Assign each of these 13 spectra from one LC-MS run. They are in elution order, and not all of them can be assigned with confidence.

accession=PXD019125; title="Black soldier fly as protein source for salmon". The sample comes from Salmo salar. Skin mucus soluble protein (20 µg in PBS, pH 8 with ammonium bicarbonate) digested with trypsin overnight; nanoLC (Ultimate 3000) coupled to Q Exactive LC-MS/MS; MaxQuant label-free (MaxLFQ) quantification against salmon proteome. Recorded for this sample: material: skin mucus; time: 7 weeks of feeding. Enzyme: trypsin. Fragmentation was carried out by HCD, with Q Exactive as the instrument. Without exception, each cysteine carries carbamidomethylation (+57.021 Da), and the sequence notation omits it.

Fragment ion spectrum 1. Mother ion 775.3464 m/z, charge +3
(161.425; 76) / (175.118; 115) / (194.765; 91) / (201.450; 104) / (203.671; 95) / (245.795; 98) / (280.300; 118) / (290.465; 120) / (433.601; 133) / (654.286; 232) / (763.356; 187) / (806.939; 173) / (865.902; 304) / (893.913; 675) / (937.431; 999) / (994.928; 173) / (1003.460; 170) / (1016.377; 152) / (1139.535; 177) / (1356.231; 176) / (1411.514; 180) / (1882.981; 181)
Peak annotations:
175.118 y1
763.356 y18^2
893.913 y21^2
937.431 y22^2
Shortlist:
* SSGSMSGGFGSSRGFSSGGGGGGGSVR as its M+1 isotope (0.60)
* something unlisted (0.40)

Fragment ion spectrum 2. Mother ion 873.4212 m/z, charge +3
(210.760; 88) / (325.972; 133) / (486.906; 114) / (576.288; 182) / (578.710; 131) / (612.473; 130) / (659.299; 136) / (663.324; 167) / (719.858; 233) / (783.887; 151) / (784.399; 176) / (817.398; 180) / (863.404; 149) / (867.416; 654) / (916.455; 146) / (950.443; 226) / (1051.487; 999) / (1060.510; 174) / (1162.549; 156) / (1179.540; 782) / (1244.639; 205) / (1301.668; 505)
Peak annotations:
576.288 y5
663.324 y6
719.858 b14^2
783.887 b15^2
817.398 b7
863.404 y8
867.416 prec-17^3
916.455 b8
950.443 y9
1051.487 y10
1060.510 b10
1179.540 y11
1244.639 b12
1301.668 b13
Shortlist:
* NSRQPYAVSGLAGHQTSAESWGTGR as its M+1 isotope (0.90)
Modified residues: none
Explained intensity: 82%
Backbone bonds with an ion: 11 of 24

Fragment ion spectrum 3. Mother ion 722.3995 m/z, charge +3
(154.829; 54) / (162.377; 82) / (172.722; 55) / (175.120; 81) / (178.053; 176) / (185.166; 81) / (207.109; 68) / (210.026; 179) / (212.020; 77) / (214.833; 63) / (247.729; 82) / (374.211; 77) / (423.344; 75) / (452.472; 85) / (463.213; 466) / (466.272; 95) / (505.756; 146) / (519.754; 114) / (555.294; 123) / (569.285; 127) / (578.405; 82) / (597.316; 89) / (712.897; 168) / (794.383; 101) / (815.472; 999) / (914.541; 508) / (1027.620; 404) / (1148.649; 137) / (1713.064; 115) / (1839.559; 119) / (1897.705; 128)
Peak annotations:
463.213 b8^2
519.754 b9^2
569.285 b10^2
815.472 y8
914.541 y9
1027.620 y10
Shortlist:
* MDKAQVHDIVLVGGSTRIPK as its M+1 isotope (0.90)
Modified residues: none
Explained intensity: 51%
Backbone bonds with an ion: 5 of 19

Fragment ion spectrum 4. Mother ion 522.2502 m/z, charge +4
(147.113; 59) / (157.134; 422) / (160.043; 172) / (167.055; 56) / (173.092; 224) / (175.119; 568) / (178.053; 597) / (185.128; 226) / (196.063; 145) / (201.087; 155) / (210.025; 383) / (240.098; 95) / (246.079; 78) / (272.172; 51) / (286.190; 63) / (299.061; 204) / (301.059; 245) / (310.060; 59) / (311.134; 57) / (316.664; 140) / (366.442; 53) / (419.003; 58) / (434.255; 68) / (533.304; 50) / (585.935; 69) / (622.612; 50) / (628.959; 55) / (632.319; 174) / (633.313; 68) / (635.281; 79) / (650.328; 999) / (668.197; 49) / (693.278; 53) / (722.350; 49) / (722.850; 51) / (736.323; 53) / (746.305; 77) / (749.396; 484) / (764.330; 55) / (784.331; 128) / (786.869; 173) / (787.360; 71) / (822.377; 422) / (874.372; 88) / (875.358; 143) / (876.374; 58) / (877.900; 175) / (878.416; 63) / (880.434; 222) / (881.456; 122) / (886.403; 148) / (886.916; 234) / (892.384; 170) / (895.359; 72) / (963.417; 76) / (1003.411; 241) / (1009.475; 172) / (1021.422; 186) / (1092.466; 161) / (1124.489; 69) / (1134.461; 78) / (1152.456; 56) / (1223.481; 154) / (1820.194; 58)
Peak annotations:
157.134 a2
173.092 AE-28 internal
175.119 y1
185.128 b2
201.087 AE internal
286.190 y2-17
316.664 y5-18^2
434.255 y3
632.319 y5-18
633.313 y5-17
635.281 y10-18^2
650.328 y5
722.350 y11^2
722.850 y11^2 iso1
749.396 y6
786.869 y12^2
822.377 y13^2
877.900 y14-17^2
880.434 y7
886.403 y14^2
1009.475 y8
1124.489 y9
Shortlist:
* LAEQAERYDEMVESMKR as its M+1 isotope (0.99)
Modified residues: none
Explained intensity: 51%
Backbone bonds with an ion: 12 of 16

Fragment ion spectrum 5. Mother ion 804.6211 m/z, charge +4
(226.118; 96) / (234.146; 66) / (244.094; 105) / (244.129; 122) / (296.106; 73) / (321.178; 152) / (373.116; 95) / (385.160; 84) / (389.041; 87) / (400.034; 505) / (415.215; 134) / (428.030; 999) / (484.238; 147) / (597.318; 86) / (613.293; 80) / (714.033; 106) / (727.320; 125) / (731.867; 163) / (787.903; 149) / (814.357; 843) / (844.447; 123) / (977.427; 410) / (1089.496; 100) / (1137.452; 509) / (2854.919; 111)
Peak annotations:
234.146 y2
244.094 DQ internal
244.129 DK internal
321.178 y3
415.215 b4
484.238 y4
613.293 y5
727.320 y6
787.903 b14^2
814.357 y7
844.447 b15^2
977.427 y8
1137.452 y9
Shortlist:
* SLVDKPFSTKDDQLLCTECYSNEYSSK as its M+1 isotope (0.45)
* SLVDKPFSTKDDQLICTECYSNEYSSK as its M+1 isotope (0.45)
The I/L forms fit the peaks equally well.

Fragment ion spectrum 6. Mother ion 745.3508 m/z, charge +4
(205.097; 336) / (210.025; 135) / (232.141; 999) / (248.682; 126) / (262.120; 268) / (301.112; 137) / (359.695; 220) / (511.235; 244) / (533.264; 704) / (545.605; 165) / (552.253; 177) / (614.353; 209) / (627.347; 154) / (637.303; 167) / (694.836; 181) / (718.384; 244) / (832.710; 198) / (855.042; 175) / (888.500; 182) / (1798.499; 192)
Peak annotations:
205.097 b2
232.141 y2
262.120 b3
359.695 y7^2
533.264 y5
718.384 y7
Shortlist:
* GFGFVTFENPEDAKDAM(ox)AAMNGKSVDGR as its M+1 isotope (0.20)
* GFGFVTFENPEDAKDAM(ox)AAMN(deam)GKSVDGR (0.20)
* GFGFVTFENPEDAKDAMAAM(ox)NGKSVDGR as its M+1 isotope (0.15)
* something unlisted (0.45)

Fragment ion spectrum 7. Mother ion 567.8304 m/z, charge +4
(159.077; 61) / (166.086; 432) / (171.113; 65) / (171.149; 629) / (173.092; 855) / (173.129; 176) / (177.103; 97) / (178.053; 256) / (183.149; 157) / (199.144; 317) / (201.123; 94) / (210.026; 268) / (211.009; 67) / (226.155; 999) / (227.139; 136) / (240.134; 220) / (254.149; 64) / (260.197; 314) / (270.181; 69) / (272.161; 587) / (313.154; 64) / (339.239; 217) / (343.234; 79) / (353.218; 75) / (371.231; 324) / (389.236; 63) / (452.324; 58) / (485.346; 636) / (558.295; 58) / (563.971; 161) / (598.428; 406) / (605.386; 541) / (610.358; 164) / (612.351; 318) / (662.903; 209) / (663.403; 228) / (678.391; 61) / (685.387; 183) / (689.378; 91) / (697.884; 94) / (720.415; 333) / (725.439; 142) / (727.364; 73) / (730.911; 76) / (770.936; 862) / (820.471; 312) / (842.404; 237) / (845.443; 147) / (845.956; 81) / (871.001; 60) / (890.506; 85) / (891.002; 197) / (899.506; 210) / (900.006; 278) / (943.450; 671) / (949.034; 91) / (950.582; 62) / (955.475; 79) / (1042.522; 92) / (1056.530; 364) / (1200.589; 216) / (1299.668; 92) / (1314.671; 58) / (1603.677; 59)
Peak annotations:
159.077 GT internal
171.113 AV internal
171.149 VV-28 internal
173.092 b2
173.129 TV-28 internal
199.144 VV internal
201.123 TV internal
226.155 PK internal
254.149 b3-18
260.197 y2
270.181 AVV internal
272.161 b3
339.239 IPK internal
343.234 a4
353.218 b4-18
371.231 b4
452.324 IPKL internal
485.346 y4
598.428 y5
605.386 y10^2
610.358 b7-18
662.903 y11^2
663.403 y11^2 iso1
720.415 y12^2
770.936 y13^2
820.471 y14^2
871.001 y15^2
890.506 y16-18^2
891.002 y16-17^2
899.506 y16^2
900.006 y16^2 iso1
949.034 y17^2
Shortlist:
* TAVVVGTVTDDVRIQDIPKLK as its M+1 isotope (0.99)
Modified residues: none
Explained intensity: 65%
Backbone bonds with an ion: 13 of 20

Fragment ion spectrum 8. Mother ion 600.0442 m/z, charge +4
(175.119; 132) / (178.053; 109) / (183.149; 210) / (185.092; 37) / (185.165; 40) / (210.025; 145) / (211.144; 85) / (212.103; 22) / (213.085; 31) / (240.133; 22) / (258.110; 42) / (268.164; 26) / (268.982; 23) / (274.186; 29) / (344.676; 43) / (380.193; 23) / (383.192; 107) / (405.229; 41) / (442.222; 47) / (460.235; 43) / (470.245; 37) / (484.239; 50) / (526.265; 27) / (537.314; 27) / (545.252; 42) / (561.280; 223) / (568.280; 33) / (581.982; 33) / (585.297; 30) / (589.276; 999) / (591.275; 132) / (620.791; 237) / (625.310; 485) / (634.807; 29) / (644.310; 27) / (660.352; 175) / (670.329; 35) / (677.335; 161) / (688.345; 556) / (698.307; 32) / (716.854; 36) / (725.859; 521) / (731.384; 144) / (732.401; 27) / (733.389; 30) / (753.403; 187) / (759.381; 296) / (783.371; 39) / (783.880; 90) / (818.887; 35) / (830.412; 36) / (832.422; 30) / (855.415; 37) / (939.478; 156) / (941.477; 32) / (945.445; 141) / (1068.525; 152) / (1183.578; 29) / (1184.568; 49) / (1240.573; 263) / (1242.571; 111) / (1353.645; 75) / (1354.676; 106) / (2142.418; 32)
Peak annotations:
175.119 y1
183.149 PL-28 internal
185.092 DP-28 internal
211.144 PL internal
213.085 DP internal
258.110 AAD internal
268.164 PLG internal
274.186 y2
344.676 b6^2
380.193 b7^2
383.192 DPLG internal
405.229 y3
442.222 b4-18
460.235 b4
470.245 y7^2
484.239 y12^3
561.280 a5
568.280 y4
589.276 b5
620.791 y10^2
625.310 y5
670.329 b6-18
677.335 y11^2
688.345 b6
716.854 y12-18^2
725.859 y12^2
731.384 a7
753.403 y6
759.381 b7
783.371 y13^2
783.880 y13^2 iso1
818.887 y14^2
830.412 b8
939.478 y7
945.445 b9
1068.525 y8
1240.573 y10
1353.645 y11
Shortlist:
* RMATEVAADPLGDEWKGYMVR as its M+2 isotope (0.99)
Modified residues: none
Explained intensity: 81%
Backbone bonds with an ion: 16 of 20

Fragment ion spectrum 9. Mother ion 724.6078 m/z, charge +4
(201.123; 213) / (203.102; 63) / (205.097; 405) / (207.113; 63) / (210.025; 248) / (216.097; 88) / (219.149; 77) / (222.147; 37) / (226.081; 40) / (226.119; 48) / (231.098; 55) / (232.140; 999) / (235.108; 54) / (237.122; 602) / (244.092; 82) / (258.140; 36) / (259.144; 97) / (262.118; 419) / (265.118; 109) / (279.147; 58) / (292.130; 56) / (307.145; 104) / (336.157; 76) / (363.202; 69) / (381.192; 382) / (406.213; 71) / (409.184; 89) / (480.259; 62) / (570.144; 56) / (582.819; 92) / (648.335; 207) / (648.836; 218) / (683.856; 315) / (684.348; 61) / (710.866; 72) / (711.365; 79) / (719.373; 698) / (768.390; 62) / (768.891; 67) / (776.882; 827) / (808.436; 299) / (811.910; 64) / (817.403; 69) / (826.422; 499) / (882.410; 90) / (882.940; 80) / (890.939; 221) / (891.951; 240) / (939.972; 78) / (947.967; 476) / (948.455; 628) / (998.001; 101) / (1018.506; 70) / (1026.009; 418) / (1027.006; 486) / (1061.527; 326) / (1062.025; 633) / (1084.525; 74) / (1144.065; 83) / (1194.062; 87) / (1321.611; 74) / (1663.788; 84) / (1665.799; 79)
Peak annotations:
201.123 VT internal
205.097 b2
207.113 YA-28 internal
216.097 NE-28 internal
226.081 NE-18 internal
232.140 y2
235.108 YA internal
237.122 TY-28 internal
244.092 NE internal
262.118 b3
265.118 TY internal
292.130 YAG internal
336.157 TYA internal
381.192 a4
409.184 b4
480.259 HKVD internal
582.819 y10^2
648.335 y11^2
648.836 y11^2 iso1
683.856 y12^2
684.348 y19^3
710.866 y13-17^2
711.365 y13-17^2 iso1
719.373 y13^2
776.882 y14^2
808.436 y7
826.422 y15^2
882.410 b9-18
890.939 y16^2
947.967 y17^2
1026.009 y19^2
1061.527 y20^2
1062.025 y20^2 iso1
Shortlist:
* GFGFVTYAGVNEVDAAMEARPHKVDGR as its M+2 isotope (0.99)
Modified residues: none
Explained intensity: 73%
Backbone bonds with an ion: 15 of 26

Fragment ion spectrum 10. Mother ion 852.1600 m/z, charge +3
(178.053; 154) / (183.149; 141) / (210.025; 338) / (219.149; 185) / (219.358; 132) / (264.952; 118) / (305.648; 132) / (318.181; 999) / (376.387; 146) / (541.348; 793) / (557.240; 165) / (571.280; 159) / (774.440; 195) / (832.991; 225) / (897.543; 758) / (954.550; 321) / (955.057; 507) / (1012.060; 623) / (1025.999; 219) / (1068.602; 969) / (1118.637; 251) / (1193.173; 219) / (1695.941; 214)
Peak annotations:
318.181 b3
541.348 y5
832.991 y15^2
954.550 y17^2
955.057 y17^2 iso1
1012.060 y18^2
1068.602 y19^2
Shortlist:
* GLFVIDDKGILRQITINDLPVGR as its M+2 isotope (0.90)
Modified residues: none
Explained intensity: 56%
Backbone bonds with an ion: 6 of 22
Protein: Peroxiredoxin-1 (PRDX1, B5X7X7)

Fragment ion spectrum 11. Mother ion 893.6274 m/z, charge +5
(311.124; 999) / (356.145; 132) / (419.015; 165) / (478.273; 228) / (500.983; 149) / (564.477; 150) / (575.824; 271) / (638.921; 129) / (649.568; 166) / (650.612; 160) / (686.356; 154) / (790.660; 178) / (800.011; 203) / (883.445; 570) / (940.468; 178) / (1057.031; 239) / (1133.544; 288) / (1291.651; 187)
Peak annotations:
311.124 y2
356.145 PEE internal
478.273 b4
883.445 b17^2
Shortlist:
* NIIHGSDSLDSANKEIALWFKPEEMVEYKSCQNGFLYE as its M+2 isotope (0.50)
* NIIHGSDSLDSANKEIALWFKPEEMVEYKSCQN(deam)GFLYE as its M+1 isotope (0.05)
* something unlisted (0.45)
A deamidated peptide is hard to tell from a heavier isotope of the unmodified one.

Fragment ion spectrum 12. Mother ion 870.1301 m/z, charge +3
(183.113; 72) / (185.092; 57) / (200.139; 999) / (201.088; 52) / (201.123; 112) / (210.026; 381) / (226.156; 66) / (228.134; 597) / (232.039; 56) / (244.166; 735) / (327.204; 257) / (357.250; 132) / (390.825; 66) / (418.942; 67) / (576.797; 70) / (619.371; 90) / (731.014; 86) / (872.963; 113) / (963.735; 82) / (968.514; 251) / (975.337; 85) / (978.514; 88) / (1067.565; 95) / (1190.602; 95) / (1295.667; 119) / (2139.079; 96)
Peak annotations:
200.139 a2
201.088 EA internal
226.156 y2-18
228.134 b2
244.166 y2
327.204 b3
357.250 y3
619.371 y5
968.514 y8
1067.565 y9
1190.602 y22^2
Shortlist:
* NIVEAAAVRDITEASVFDSYVLPK as its M+1 isotope (0.90)
Modified residues: none
Explained intensity: 68%
Backbone bonds with an ion: 7 of 23
Protein: 40S ribosomal protein S26 (RS26, C0H7R8)

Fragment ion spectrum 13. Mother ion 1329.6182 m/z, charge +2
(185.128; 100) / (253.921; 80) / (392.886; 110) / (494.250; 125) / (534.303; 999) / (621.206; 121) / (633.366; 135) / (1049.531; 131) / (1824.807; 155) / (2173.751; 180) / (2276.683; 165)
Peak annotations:
185.128 b2
534.303 y4
633.366 y5
Shortlist:
* ALVFELCCNDLTDEDVEVPYVR as its M+2 isotope (0.50)
* ALVFELCCN(deam)DLTDEDVEVPYVR as its M+1 isotope (0.05)
* something unlisted (0.45)
A deamidated peptide is hard to tell from a heavier isotope of the unmodified one.